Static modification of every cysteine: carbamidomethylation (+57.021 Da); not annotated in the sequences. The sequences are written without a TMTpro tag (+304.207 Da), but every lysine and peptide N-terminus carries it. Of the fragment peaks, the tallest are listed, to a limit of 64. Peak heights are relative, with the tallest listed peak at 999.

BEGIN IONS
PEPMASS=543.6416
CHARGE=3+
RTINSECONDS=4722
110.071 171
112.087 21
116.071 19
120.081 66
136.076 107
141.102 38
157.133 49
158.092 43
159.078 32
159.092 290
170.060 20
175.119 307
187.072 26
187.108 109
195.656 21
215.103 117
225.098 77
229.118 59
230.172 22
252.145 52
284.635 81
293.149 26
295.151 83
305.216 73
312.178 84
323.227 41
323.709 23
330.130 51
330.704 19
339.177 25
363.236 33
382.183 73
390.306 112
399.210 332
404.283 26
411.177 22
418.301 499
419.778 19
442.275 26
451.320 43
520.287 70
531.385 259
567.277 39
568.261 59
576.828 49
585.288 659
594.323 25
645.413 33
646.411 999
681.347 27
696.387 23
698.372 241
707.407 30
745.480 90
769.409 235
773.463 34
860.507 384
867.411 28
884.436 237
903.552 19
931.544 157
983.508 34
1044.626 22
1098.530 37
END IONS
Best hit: IIDVDALWSHR
Assignment confidence: very strong
Mods: only the fixed ones; Calculated monoisotopic mass: 1627.9007 Da; Precursor error: +1.4 ppm; Intensity explained: 87%; Backbone bonds with an ion: 10 of 10; Source protein: Uncharacterized protein KIAA1671 (KIAA1671, Q9BY89); Protein positions: 1124-1134; Taxon: Homo sapiens; Measured neutral mass: 1627.903 Da; Residues whose order the peaks leave open: none
Fragment ions: imm H at 110.07, imm R-NH3 at 112.09, y1-NH3 at 158.09, int(DA-CO) at 159.08, imm W at 159.09, y1 at 175.12, int(DA) at 187.07, int(DV-CO) at 187.11, int(DV) at 215.10, int(SH) at 225.10, int(ID) at 229.12, y4-NH3(2+) at 284.64, y4(2+) at 293.15, y2-NH3 at 295.15, intact tag at 305.22, y2 at 312.18, int(DVD) at 330.13, y3-NH3 at 382.18, a1 at 390.31, y3 at 399.21, int(WSH) at 411.18, b1 at 418.30, b2 at 531.39, y4-H2O at 567.28, y4-NH3 at 568.26, y4 at 585.29, b3 at 646.41, y5-NH3 at 681.35, y5 at 698.37, b4 at 745.48, y6 at 769.41, b5 at 860.51, y7-NH3 at 867.41, y7 at 884.44, a6 at 903.55, b6 at 931.54, y8 at 983.51, b7 at 1044.63, y9 at 1098.53

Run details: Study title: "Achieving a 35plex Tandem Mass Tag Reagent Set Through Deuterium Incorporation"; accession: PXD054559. The sample material stems from Homo sapiens. Recorded for this sample: material: cells. Digestion was done with trypsin. MS2 fragmentation method: HCD.